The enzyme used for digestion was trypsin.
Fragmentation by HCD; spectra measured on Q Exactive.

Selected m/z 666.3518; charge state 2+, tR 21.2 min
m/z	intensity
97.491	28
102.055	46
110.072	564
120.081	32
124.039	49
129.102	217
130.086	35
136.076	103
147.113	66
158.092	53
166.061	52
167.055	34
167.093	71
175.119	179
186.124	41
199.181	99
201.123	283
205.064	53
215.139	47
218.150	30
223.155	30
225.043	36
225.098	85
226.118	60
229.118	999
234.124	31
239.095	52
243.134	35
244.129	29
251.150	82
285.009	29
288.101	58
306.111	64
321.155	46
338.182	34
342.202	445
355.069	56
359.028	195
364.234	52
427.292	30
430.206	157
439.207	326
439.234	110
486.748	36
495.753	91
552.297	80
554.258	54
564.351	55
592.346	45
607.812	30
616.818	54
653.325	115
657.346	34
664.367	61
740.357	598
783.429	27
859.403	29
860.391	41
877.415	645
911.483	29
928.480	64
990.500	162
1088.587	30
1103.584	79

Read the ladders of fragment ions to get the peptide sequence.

For precursor m/z 666.3518 and charge 2+: neutral mass 1330.689 Da.

y ions, from the C-terminus, starting at water plus a proton (19.018):
y1 175.119: +156.101 = R
y2 338.182: +163.063 = Y
y3 439.234: +101.052 = T
y4 554.258: +115.024 = D
y5 653.325: +99.067 = V
y6 740.357: +87.032 = S
y7 877.415: +137.058 = H
y8 990.500: +113.085 = L/I
y9 1103.584: +113.084 = L/I
Last y -> MH+ (whole peptide): 228.11 = a gap consistent with D + L/I, or E + V, or M + P

Beginning at a proton (1.007), read the b ions from the N-terminus:
b2 229.118: +228.111 = a gap consistent with D + L/I, or E + V, or M + P
b3 342.202: +113.084 = L/I
b5 592.346: +250.144 = a gap consistent with H + L/I

What the steps support is {228.111}LLHSVDTYR; they leave the rest open. I and L are not distinguished.

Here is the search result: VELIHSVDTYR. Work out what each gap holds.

VE accounts for the 228.111 gap (calc. 228.111).
The peptide's calculated mass is 1330.688 Da.

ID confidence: 0.99
Interpreted peaks:
imm E 102.055
imm H 110.072
imm Y 136.076
y1-NH3 158.092
y1 175.119
a2 201.123
int(EL-CO) 215.139
int(IH-CO) 223.155
int(HS) 225.098
b2 229.118
int(EL) 243.134
int(IH) 251.150
y2-NH3 321.155
y2 338.182
b3 342.202
int(LIH) 364.234
y7-H2O^2 430.206
y7^2 439.207
y3 439.234
y8-H2O^2 486.748
y8^2 495.753
y9^2 552.297
y4 554.258
a5 564.351
b5 592.346
y10-H2O^2 607.812
y10^2 616.818
y5 653.325
prec-H2O^2 657.346
y6 740.357
y7-H2O 859.403
y7-NH3 860.391
y7 877.415
y8 990.500
y9 1103.584